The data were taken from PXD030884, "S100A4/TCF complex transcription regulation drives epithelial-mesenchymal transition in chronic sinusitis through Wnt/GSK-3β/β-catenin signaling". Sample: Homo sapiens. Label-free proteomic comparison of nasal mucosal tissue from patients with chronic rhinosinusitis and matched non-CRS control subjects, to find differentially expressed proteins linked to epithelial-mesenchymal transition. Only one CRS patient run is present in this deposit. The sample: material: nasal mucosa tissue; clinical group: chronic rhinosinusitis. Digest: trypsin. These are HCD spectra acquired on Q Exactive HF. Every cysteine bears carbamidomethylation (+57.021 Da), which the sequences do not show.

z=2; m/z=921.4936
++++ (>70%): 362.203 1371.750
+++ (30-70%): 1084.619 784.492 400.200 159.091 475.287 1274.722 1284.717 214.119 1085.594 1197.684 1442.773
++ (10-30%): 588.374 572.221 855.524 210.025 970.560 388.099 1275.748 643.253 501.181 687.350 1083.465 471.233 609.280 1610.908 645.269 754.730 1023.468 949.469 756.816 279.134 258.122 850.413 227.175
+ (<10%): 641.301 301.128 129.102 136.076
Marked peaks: {"y3 +SQK": 362.203, "y4 +I": 475.287, "y5 +L": 588.374, "y7 +PV": 784.492, "y8 +A": 855.524, "y9 +D": 970.560, "y11 +IN": 1197.684, "y12 +S": 1284.717, "y13 +S": 1371.750, "y14 +A": 1442.773, "b2 +VN": 214.119, "b3 +W": 400.200, "b4 +A": 471.233, "y1-H2O": 129.102, "LI internal": 227.175, "WA internal": 258.122, "NW internal": 301.128, "W immonium": 159.091}
Proposed sequence: VNWASSINDAPVLISQK
Est. probability: 99%
Could also be: nothing close
Modified residues: none
Calculated monoisotopic mass: 1840.9683 Da
Precursor error: +2.4 ppm
Explained intensity: 63%
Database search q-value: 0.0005
Observed mass: 1840.973 Da
Cleavage: one end was not made by the enzyme